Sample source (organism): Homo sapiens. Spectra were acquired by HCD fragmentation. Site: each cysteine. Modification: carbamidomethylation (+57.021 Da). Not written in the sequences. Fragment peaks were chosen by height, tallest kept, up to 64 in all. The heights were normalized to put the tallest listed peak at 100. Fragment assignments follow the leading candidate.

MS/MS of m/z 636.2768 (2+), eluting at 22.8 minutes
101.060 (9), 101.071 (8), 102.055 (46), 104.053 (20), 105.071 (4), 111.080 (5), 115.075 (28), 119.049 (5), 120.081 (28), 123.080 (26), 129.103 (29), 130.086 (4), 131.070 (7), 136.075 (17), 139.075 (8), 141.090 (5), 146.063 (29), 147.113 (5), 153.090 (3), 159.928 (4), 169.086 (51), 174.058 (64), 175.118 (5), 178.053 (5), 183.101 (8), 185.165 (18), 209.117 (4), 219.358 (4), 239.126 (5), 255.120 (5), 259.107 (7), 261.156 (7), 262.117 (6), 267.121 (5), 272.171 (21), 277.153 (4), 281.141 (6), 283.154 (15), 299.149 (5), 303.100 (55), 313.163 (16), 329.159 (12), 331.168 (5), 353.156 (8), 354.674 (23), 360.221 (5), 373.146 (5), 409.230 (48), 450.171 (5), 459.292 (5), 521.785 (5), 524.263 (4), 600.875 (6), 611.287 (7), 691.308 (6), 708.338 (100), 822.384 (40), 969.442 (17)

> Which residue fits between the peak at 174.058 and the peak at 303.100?
The distance between the peaks is 129.042, which fits the residue mass of glutamate (E), 129.043.

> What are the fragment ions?
- imm E, 102.055
- imm M, 104.053
- imm F, 120.081
- a1, 146.063
- b1, 174.058
- y1, 175.118
- internal-FN, 262.117
- y2, 272.171
- b2, 303.100
- y6++, 354.674
- y3, 409.230
- b3, 450.171
- y4, 524.263
- y5, 611.287
- y6-NH3, 691.308
- y6, 708.338
- y7, 822.384
- y8, 969.442

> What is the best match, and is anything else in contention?
[+42.0106]-MEFNPSDHPR
ID confidence: 99%